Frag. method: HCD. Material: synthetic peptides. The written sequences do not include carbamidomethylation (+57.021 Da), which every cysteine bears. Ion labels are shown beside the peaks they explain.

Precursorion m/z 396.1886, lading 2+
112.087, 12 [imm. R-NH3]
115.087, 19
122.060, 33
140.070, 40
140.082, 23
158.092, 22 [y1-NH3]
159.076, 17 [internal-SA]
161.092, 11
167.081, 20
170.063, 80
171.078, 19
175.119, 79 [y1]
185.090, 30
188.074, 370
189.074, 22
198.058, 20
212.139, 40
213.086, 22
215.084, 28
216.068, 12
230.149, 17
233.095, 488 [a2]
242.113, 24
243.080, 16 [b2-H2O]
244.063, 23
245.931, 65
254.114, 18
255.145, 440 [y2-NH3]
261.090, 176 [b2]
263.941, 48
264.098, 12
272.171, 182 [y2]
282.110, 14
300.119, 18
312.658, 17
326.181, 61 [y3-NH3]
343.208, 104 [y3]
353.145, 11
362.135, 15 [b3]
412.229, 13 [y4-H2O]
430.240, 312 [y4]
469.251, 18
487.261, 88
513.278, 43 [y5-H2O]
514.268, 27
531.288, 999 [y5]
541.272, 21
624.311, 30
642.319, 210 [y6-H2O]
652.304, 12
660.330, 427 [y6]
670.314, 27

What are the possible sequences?
METSAPR - secure